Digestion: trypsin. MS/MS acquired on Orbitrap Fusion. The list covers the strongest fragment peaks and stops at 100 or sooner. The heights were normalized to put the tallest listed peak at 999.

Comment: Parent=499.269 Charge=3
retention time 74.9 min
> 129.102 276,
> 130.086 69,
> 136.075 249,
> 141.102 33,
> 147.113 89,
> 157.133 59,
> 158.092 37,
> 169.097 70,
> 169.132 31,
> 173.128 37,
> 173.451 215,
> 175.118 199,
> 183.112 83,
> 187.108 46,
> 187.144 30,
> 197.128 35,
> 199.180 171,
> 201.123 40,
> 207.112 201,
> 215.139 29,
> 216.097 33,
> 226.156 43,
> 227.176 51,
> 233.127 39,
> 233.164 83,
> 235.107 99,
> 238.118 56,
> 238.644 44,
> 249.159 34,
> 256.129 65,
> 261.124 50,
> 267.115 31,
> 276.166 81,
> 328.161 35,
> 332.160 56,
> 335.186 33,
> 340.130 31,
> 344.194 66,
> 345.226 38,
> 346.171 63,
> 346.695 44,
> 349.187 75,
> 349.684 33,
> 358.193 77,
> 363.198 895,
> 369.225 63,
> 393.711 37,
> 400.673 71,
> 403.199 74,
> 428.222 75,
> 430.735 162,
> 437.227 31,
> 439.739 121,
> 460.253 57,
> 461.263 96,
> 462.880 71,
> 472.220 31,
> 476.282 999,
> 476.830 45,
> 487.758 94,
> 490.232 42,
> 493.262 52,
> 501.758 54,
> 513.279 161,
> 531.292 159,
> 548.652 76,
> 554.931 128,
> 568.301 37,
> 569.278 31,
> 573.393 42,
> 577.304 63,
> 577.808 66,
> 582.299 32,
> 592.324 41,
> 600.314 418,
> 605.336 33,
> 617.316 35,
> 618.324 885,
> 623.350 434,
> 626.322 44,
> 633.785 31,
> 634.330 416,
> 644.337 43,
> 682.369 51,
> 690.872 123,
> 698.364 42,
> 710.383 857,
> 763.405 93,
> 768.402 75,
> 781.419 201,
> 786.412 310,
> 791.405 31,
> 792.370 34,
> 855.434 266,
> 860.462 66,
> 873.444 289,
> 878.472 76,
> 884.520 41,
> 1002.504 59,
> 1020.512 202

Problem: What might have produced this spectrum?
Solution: KPYAASPASFISTR
Posterior probability: 0.99

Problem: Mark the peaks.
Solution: y4 at 476.28, y3 at 363.20, b6 at 618.32, y6 at 710.38, y5 at 623.35, b6-H2O at 600.31, b8 at 786.41, b9 at 873.44, b9-H2O at 855.43, imm Y at 136.08, b10 at 1020.51, internal YA-CO at 207.11, y7 at 781.42, y1 at 175.12, y8-H2O++ at 430.74, b5-H2O at 513.28, b5 at 531.29, y8++ at 439.74, internal YA at 235.11, y7-H2O at 763.41, internal IS-H2O at 183.11, y2 at 276.17, b7++ at 358.19, y8 at 878.47, b7-H2O++ at 349.19, b9-H2O++ at 428.22, b8-H2O at 768.40, internal PYAA at 403.20, internal PA at 169.10, y8-H2O at 860.46, internal ASP at 256.13, y3-NH3 at 346.17, b10-H2O at 1002.50, b4 at 460.25, internal ASP-H2O at 238.12, internal PYA at 332.16, b10-H2O++ at 501.76, parent-H2O+++ at 493.26, internal PY at 261.12, y4++ at 238.64, b2 at 226.16, internal PYAAS at 490.23, internal IS at 201.12, internal PY-CO at 233.13, internal IS-CO at 173.13, y1-NH3 at 158.09, b8++ at 393.71, y5-H2O at 605.34, internal PA-CO at 141.10, b9++ at 437.23

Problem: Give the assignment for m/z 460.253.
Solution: The signal at m/z 460.253 corresponds to b4, namely the first 4 residues (KPYA), charge 1+.

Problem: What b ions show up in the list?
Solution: b2, b4, b5, b6, b7, b8, b9 and b10.

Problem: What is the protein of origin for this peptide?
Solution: Transketolase C-terminal domain-containing protein (WMQ36_01995, A0ABV1D145, Enterocloster hominis), residues 71 to 84.